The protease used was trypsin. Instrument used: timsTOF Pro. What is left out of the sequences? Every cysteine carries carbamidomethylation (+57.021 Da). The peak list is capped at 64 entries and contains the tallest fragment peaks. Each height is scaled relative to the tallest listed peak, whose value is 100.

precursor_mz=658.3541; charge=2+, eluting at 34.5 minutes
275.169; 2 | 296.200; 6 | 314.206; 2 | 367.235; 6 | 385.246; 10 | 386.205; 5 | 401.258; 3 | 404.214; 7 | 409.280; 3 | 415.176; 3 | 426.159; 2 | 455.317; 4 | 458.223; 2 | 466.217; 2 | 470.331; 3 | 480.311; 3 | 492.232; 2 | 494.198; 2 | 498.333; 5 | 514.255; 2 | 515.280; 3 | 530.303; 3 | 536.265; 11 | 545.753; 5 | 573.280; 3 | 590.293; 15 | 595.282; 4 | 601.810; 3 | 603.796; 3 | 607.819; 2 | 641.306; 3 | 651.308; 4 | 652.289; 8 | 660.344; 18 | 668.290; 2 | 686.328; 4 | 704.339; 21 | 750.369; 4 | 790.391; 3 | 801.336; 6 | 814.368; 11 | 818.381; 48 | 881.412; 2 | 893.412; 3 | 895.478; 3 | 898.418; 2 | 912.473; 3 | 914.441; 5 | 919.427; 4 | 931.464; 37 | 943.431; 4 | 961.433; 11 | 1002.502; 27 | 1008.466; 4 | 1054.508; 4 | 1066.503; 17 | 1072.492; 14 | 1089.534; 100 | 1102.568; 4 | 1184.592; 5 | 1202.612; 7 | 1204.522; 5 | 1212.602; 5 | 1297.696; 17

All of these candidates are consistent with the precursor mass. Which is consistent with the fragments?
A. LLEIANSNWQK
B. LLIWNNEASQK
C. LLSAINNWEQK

Answer: C

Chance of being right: 99%
Peak identities: y9+ (1089.534), y6+ (818.381), y7+ (931.464), y8+ (1002.502), y5+ (704.339), y4+ (590.293), y9-NH3+ (1072.492), y9-H2O++ (536.265), b4+ (385.246), y10+ (1202.612), y3+ (404.214), b4-H2O+ (367.235), b3-H2O+ (296.200), y10-H2O+ (1184.592), y3-H2O+ (386.205), y7-NH3+ (914.441), b5+ (498.333), y5-H2O+ (686.328), y10++ (601.810), b8-NH3+ (895.478), b5-H2O+ (480.311), internal-NNW (415.176), a5+ (470.331), b3+ (314.206), y2+ (275.169)